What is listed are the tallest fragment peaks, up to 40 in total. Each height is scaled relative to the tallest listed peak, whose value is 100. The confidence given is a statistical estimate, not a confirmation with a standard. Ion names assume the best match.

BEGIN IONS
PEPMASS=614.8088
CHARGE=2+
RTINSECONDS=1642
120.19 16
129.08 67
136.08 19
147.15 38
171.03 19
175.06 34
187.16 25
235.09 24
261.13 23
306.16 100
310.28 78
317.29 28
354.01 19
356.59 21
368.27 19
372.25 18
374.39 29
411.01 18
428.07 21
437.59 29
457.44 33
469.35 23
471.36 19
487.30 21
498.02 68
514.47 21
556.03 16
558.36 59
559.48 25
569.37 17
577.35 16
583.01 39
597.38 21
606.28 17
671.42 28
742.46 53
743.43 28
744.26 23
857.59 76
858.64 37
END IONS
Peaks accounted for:
- 120.19: a1
- 175.06: y1
- 235.09: b2
- 354.01: b3-H2O
- 372.25: b3
- 374.39: y3
- 469.35: y4-H2O or b4-H2O
- 487.30: y4 or b4
- 498.02: y9++
- 558.36: y5
- 559.48: y5 M+1
- 671.42: y6 or b6
- 742.46: y7
- 743.43: y7 M+1
- 857.59: y8
- 858.64: y8 M+1
Shortlist: {"M[Oxidation]SHDALALAQR": "confident, 99%"}
Modified residues: oxidation on M1 | Calculated mass: 1227.6030 Da | Backbone bonds with an ion: 6 of 10 | Neutral mass: 1227.603 Da | Order not shown by the fragments: M1-S2, A5-L6, A7-L8, A9-Q10

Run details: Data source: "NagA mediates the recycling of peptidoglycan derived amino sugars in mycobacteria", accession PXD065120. The sample was taken from Mycolicibacterium smegmatis. The digest was prepared with trypsin. Which instrument? Orbitrap Fusion. Expect fragment mass errors of up to 0.5 m/z.